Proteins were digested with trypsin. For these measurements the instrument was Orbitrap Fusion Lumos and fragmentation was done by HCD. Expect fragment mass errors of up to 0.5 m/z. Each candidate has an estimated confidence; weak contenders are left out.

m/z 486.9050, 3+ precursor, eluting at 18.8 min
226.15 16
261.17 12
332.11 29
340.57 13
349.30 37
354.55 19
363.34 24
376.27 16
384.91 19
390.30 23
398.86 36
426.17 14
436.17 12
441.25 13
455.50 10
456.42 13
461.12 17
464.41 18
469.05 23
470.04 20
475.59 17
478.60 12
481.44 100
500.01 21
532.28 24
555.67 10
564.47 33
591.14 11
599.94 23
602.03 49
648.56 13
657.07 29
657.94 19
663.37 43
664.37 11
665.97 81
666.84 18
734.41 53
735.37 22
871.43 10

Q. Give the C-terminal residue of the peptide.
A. Lysine [K].

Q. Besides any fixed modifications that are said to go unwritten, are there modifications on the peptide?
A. None.

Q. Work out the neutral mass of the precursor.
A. 1457.693 Da, i.e. (m/z − 1.00728) × 3.

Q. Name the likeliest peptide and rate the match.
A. KKDDTHAMAEANK [99%]

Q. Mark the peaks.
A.
y2	261.17
y3	332.11
y4	461.12
y5	532.28
y6	663.37
y7	734.41
y8	871.43
y8^2+	436.17
y11^2+	602.03
y12^2+	665.97
b7^2+	398.86
b8^2+	464.41
b9^2+	500.01
b10^2+	564.47
b11^2+	599.94
b6^2+ or y10^3+	363.34
b12^2+ or y12-H2O^2+	657.07
y6 M+1	664.37
y7 M+1	735.37

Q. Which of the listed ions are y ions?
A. y2, y3, y4, y5, y6, y7, y8, y11 and y12.

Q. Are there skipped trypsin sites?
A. 2 left uncut: after K1 and K2.

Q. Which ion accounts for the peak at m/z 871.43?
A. The ion y8 gives the peak at m/z 871.43; it corresponds to the last 8 residues (HAMAEANK), charge 1+.

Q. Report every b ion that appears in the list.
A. b7, b8, b9, b10 and b11.